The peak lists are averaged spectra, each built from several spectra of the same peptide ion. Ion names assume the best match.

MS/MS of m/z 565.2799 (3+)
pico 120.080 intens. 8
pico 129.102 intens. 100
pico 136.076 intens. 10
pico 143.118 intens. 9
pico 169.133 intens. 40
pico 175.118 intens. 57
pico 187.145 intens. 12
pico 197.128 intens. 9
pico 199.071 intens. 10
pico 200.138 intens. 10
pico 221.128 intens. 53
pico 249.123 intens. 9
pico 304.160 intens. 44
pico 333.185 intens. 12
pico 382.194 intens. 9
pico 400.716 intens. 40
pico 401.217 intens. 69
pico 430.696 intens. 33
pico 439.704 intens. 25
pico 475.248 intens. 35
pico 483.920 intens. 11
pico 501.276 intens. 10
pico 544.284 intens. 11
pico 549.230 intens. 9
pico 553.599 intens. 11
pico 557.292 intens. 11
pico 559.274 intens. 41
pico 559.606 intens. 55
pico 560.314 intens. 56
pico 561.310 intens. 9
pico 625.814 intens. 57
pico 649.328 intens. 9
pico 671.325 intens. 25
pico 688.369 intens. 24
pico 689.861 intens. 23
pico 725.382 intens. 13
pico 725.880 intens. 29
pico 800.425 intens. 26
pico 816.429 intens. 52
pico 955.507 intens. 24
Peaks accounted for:
175.118,y1 +R
333.185,y3 +AS
560.314,y6 +GAV
688.369,y7 +Q
816.429,y8 +Q
544.284,y10++ +RN[+0.9840]
625.814,y11++ +Y
689.861,y12++ +K
725.382,y13++ +A
483.920,y13+++
382.194,b6++
439.704,b7++ +N[+0.9840]
430.696,b7-H2O++
559.274,precursor-H2O+++
559.606,precursor-NH3+++
200.138,int. AK
136.076,Imm-Y
561.310,y6 M+1
Candidates, best first:
1. EDAKYRN[+0.9840]QQGAVASR | 99%
Modifications: deamidation on N7; Chemical formula: C69H112N24O26; Calculated mass: 1692.8180 Da; Matched intensity: 46%; Bonds covered: 10 of 14; Species: Escherichia coli

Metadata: Species sampled: Escherichia coli. Note that fragmentation was by HCD.